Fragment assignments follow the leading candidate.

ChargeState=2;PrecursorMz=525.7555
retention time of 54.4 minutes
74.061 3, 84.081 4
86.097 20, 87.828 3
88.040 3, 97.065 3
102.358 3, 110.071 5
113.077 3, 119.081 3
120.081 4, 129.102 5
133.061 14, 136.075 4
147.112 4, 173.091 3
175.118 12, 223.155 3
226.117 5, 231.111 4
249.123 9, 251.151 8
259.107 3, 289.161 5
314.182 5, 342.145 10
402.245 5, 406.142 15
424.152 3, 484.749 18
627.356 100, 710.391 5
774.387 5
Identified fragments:
- y1, 175.118
- y2, 289.161
- y3, 402.245
- y5, 627.356
- y5 2+, 314.182
- y6, 774.387
- b3, 424.152
- y6-CH4SO, 710.391
- b2-H2O, 259.107
- b3-H2O, 406.142
- a2, 249.123
- internal PQ, 226.117
- L/I immonium, 86.097
- F immonium, 120.081
First choice: EFM[+15.9949]PQLNR
Confidence in the match: firm
Modifications: oxidation on M3 | Formula: C45H71N13O14S | Precursor error: +0.0 ppm | Cleavages seen: 5 of 7 | Protein match: Sulfatase N-terminal domain-containing protein (CHLRE_10g432600v5, A0A2K3D9Z1) | Protein positions: 53-60 | Taxon: Chlamydomonas reinhardtii

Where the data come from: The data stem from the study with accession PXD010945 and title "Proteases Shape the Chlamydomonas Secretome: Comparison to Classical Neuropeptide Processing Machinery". The specimen is from Chlamydomonas reinhardtii. Recorded for this sample: material: soluble secretome of mating gametes; extract: SDS-PAGE gel slice, tryptic digest. Protein digestion was performed with trypsin. MS instrument: Orbitrap Fusion.